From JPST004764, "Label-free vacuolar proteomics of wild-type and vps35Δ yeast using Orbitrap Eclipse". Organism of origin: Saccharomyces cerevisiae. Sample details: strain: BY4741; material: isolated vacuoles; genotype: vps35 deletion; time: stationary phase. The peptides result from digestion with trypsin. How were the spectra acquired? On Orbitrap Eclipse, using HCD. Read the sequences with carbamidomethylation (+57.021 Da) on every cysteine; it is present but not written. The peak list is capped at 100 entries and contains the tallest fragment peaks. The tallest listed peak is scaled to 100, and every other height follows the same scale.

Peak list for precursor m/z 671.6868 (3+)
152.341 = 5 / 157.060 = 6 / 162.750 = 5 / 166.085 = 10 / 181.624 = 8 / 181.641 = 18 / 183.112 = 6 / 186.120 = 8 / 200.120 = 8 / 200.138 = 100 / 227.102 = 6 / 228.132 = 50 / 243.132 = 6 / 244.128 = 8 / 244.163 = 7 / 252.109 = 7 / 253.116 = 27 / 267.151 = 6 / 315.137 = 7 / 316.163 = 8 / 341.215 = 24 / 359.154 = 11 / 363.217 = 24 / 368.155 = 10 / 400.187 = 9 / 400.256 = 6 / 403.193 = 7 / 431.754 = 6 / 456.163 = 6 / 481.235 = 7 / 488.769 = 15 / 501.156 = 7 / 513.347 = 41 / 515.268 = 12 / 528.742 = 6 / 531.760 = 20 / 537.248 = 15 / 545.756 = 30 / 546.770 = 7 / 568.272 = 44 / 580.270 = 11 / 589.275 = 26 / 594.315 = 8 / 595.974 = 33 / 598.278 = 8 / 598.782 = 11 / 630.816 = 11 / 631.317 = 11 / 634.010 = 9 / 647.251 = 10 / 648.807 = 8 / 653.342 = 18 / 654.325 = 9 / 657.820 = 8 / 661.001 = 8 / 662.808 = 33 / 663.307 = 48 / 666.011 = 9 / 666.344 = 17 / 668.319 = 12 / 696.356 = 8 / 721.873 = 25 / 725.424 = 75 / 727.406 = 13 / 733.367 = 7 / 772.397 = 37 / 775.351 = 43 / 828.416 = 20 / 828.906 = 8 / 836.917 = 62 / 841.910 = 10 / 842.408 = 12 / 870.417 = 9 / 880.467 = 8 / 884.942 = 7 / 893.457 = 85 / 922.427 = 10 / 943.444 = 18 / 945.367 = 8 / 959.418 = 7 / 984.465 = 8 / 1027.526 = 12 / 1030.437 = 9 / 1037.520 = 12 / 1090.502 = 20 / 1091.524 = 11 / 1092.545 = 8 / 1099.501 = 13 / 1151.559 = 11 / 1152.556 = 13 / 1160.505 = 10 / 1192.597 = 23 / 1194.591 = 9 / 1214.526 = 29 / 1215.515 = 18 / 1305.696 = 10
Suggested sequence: NLIETHITDNHPDLRPK
Est. probability: 99%
Theoretical neutral mass: 2012.0439 Da; Precursor mass error: -2.7 ppm; Protein match: Transcriptional regulatory protein SAP30 (SAP30, P38429); Species: Saccharomyces cerevisiae
Peak assignments: 200.138: a_2 | 228.132: b_2 | 243.132: int. IE | 244.163: y_2 | 252.109: int. NH | 341.215: b_3 | 363.217: y_6^2+ | 368.155: int. ETH | 481.235: int. IETH | 488.769: y_8^2+ | 513.347: y_4 | 595.974: y_15^3+ | 653.342: y_11^2+ | 666.011: p-NH3^3+ | 666.344: p-NH3^3+ 13C | 721.873: y_12^2+ | 725.424: y_6 | 772.397: y_13^2+ | 836.917: y_14^2+ | 884.942: y_15-NH3^2+ | 893.457: y_15^2+ | 1037.520: b_9 | 1151.559: b_10 | 1152.556: b_10 13C | 1192.597: y_10